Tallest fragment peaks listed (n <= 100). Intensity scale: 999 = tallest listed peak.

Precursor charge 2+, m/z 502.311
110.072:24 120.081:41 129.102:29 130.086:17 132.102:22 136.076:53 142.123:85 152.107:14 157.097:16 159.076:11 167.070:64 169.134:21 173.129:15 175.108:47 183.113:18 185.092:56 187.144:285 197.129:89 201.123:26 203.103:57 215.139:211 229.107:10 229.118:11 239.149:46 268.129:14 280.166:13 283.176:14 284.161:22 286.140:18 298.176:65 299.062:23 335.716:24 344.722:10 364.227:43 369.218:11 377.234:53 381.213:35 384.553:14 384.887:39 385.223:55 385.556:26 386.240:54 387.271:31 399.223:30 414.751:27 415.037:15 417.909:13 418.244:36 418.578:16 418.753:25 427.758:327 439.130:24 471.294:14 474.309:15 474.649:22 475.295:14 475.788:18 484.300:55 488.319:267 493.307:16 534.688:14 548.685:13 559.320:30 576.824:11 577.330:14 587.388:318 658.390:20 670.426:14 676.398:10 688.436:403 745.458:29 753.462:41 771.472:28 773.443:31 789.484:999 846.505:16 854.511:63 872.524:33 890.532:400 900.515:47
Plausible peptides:
  ITTTVTRVL: 0.99
Modifications: none
Explained intensity: 74%
Bond coverage: 7 of 8
Protein: Dedicator of cytokinesis protein 10 (DOCK10, Q96BY6)
Taxon: Homo sapiens
Stretches of unproven order: R7-V8
Ion assignments: {"132.10": "y1", "173.13": "internal TV-CO", "175.11": "internal TT-CO", "183.11": "internal TV-H2O", "185.09": "internal TT-H2O", "187.14": "a2", "197.13": "b2-H2O", "201.12": "internal TV", "203.10": "internal TT", "215.14": "b2", "298.18": "b3-H2O", "335.72": "y6-H2O^2", "344.72": "y6^2", "386.24": "y7-H2O^2", "387.27": "y3", "399.22": "b4-H2O", "427.76": "b8-H2O^2", "471.29": "y4-NH3", "488.32": "y4", "493.31": "prec-H2O^2", "587.39": "y5", "670.43": "y6-H2O", "688.44": "y6", "771.47": "y7-H2O", "789.48": "y7", "854.51": "b8-H2O", "872.52": "b8", "890.53": "y8"}

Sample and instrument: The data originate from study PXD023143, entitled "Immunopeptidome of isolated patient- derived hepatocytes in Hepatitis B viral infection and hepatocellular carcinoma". Material from Homo sapiens was analysed. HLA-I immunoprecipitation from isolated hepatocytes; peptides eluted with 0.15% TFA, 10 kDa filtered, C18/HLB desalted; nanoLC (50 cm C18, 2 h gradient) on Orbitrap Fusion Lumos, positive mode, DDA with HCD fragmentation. The sample: extract: HLA-I bound peptides (immunoprecipitation). Digestion enzyme: none used. Peptides were fragmented with HCD and the spectra were recorded on Orbitrap Fusion Lumos.